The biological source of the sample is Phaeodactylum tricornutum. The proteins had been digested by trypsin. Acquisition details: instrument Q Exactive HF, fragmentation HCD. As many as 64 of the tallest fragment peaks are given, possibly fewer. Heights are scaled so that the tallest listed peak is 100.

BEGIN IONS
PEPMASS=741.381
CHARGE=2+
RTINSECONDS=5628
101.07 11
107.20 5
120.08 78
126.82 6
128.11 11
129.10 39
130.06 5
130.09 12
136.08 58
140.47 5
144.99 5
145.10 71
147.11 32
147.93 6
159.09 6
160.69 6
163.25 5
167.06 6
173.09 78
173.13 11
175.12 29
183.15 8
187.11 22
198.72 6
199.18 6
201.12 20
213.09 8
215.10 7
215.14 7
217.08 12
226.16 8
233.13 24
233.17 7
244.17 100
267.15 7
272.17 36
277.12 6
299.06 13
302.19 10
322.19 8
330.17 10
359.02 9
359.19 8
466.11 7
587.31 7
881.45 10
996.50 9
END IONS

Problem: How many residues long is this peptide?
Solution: It contains 13 residues.

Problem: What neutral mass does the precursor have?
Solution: Taking the proton mass 1.00728 off the m/z and then multiplying by 2 gives 1480.747 Da.

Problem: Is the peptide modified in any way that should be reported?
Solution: No, there is none to report.

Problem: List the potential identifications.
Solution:
- TAVSELFFEVDPK	0.99

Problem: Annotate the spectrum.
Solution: 120.08 imm. F, 129.10 y1-H2O, 130.09 y1-NH3, 145.10 a2, 147.11 y1, 173.09 b2, 187.11 internal VS, 213.09 internal DP, 215.10 internal VD, 217.08 internal SE, 226.16 y2-H2O, 244.17 y2, 277.12 internal FE, 330.17 internal SEL, 359.19 b4, 587.31 y5, 881.45 y7

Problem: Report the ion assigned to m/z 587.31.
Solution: At m/z 587.31: y5, corresponding to the last 5 residues (EVDPK), charge 1+.